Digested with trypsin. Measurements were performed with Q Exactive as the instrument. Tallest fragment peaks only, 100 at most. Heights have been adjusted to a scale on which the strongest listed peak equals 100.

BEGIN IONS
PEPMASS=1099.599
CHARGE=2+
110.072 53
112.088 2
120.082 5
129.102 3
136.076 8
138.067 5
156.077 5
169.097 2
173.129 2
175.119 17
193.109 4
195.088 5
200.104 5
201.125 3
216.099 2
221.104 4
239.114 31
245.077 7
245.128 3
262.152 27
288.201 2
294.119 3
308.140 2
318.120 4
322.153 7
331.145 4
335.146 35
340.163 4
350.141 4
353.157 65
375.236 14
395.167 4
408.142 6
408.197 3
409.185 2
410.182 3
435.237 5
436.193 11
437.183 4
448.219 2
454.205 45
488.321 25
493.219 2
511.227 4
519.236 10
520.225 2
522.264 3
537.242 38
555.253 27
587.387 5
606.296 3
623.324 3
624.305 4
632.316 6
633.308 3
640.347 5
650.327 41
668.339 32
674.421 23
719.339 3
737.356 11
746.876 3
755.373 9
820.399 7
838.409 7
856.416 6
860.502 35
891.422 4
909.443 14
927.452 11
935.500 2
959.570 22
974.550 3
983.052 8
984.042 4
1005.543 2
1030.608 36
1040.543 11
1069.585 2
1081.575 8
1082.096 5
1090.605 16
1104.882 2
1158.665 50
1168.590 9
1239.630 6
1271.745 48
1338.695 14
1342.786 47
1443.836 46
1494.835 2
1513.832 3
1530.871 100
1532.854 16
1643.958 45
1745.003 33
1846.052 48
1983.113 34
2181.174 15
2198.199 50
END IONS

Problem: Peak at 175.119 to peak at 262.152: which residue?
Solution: Peak-to-peak difference 87.033; matches serine (S), residue mass 87.032.

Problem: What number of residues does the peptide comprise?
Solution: Length: 20 residues.

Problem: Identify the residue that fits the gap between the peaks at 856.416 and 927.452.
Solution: The spacing of 71.036 matches alanine (A), whose residue mass is 71.037.

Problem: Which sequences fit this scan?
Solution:
1. SQHTTLSTALQAVWSVLISR (0.99)

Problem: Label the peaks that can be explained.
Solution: 110.072 H immonium, 112.088 R-NH3 immonium, 173.129 internal LS-CO, 175.119 y1, 200.104 internal QA, 201.125 internal LS, 216.099 b2, 221.104 internal HT-H2O, 239.114 internal HT, 245.128 y2-NH3, 262.152 y2, 322.153 internal HTT-H2O, 335.146 b3-H2O, 340.163 internal HTT, 353.157 b3, 375.236 y3, 436.193 b4-H2O, 437.183 b4-NH3, 454.205 b4, 488.321 y4, 537.242 b5-H2O, 555.253 b5, 587.387 y5, 640.347 a6, 650.327 b6-H2O, 668.339 b6, 674.421 y6, 737.356 b7-H2O, 755.373 b7, 838.409 b8-H2O, 856.416 b8, 860.502 y7, 909.443 b9-H2O, 927.452 b9, 959.570 y8, 983.052 y18-H2O²⁺, 1030.608 y9, 1040.543 b10, 1090.605 precursor-H2O²⁺, 1158.665 y10, 1168.590 b11, 1239.630 b12, 1271.745 y11, 1338.695 b13, 1342.786 y12, 1443.836 y13, 1513.832 y14-NH3, 1530.871 y14, 1643.958 y15, 1745.003 y16, 1846.052 y17, 1983.113 y18, 2198.199 precursor

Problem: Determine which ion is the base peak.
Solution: m/z 1530.871 is due to y14, that is, the last 14 residues (STALQAVWSVLISR), charge 1+.

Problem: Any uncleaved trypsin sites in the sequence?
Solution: Zero.

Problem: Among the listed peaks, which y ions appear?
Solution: y1, y2, y3, y4, y5, y6, y7, y8, y9, y10, y11, y12, y13, y14, y15, y16, y17 and y18.